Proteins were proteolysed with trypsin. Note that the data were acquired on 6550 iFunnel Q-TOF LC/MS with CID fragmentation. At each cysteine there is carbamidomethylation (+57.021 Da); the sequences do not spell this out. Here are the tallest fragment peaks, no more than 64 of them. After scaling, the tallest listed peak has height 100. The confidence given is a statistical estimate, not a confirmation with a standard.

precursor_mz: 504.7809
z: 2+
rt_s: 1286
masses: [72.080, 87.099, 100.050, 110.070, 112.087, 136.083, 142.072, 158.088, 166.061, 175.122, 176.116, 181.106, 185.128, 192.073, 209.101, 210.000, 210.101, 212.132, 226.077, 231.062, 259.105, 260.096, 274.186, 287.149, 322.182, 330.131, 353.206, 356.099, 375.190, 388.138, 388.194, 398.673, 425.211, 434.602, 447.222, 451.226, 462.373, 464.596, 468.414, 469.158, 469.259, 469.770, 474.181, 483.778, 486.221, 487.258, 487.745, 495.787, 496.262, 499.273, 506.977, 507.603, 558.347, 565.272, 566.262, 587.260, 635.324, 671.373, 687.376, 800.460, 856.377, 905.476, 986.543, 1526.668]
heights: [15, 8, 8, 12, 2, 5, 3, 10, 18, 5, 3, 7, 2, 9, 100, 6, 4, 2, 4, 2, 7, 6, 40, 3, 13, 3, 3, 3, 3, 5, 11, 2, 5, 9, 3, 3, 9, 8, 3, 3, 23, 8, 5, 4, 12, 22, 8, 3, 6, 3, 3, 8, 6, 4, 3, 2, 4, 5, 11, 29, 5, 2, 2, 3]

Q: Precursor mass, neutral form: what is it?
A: The calculation (m/z − 1.00728) × 2 returns 1007.547 Da.

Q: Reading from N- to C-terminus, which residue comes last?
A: Arginine, i.e. R.

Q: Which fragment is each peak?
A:
mz,ion
175.122,y1
558.347,y5
687.376,y6
800.460,y7
469.259,y8²⁺
209.101,b2
322.182,b3
451.226,b4
565.272,b5
181.106,a2
495.787,precursor-H2O²⁺
496.262,precursor-NH3²⁺
72.080,immonium V
110.070,immonium H
112.087,immonium R-NH3

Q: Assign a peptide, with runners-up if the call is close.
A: AHLENGVLR (prob. 99%)

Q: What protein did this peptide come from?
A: SHSP domain-containing protein (L484_016474, W9QR81, Morus notabilis), residues 150 to 158.

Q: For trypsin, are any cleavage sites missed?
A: No site was missed.